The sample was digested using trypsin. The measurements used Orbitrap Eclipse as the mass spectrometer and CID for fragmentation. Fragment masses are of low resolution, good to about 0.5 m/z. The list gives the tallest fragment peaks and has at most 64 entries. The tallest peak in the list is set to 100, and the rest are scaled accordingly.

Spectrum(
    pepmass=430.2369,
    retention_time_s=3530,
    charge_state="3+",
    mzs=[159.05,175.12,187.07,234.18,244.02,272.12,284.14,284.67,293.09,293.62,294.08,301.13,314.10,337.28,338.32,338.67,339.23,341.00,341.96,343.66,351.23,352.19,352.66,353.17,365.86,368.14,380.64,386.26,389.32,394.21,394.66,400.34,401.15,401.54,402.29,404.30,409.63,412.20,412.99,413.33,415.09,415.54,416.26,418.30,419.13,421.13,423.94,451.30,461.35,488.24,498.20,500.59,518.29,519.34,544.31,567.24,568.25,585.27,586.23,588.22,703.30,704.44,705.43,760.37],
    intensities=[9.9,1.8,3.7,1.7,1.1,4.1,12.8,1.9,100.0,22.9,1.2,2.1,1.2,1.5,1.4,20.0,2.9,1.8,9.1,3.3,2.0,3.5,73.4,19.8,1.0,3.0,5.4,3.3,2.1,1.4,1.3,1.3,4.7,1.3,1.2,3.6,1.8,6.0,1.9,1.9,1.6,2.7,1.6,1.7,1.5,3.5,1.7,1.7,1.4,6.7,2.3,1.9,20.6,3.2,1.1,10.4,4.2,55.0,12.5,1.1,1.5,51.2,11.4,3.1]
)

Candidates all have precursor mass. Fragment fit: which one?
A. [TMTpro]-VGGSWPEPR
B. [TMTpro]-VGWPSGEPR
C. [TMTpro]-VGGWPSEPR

C = [TMTpro]-VGGWPSEPR. b and y ions matched in the spectrum: 9 for A, 6 for B and 12 for C.

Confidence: 0.99
Annotation:
- y5++, 293.09
- b4++, 352.66
- y5+, 585.27
- b4+, 704.44
- b3+, 518.29
- y5-H2O++, 284.14
- y5+ isotope, 586.23
- b4+ isotope, 705.43
- y5-H2O+, 567.24
- imm(W), 159.05
- y4+, 488.24
- y3+, 401.15
- y2+, 272.12
- b1+, 404.30
- y6++, 386.26
- b4-H2O++, 343.66
- b3+ isotope, 519.34